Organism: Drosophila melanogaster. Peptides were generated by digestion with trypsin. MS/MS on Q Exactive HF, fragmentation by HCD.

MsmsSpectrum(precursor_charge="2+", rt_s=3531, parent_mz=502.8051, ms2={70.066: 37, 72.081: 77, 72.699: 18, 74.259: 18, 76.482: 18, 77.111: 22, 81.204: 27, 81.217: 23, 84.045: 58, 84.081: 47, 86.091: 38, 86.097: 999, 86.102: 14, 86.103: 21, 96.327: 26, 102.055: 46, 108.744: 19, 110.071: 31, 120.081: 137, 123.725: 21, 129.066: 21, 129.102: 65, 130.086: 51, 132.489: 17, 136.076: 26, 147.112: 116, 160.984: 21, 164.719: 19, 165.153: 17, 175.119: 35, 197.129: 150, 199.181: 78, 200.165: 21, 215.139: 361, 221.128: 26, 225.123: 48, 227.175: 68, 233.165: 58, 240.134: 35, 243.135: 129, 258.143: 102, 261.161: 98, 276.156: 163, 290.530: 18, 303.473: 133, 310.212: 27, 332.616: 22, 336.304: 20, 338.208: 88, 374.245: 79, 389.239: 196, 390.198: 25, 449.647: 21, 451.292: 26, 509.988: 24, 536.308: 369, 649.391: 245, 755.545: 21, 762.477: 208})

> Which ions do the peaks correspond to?
m/z 84.045: E-H2O immonium
m/z 84.081: K-NH3 immonium
m/z 86.097: L/I immonium
m/z 102.055: a1
m/z 120.081: F immonium
m/z 129.102: y1-H2O
m/z 130.086: y1-NH3
m/z 147.112: y1
m/z 199.181: LL-CO internal
m/z 215.139: a2
m/z 225.123: b2-H2O
m/z 227.175: LL internal
m/z 233.165: LF-CO internal
m/z 243.135: b2
m/z 258.143: y2-H2O
m/z 261.161: LF internal
m/z 276.156: y2
m/z 338.208: b3-H2O
m/z 374.245: LLF internal
m/z 389.239: y3
m/z 451.292: b4-H2O
m/z 536.308: y4
m/z 649.391: y5
m/z 762.477: y6

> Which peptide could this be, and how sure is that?
1. ELLLFLEK (99%)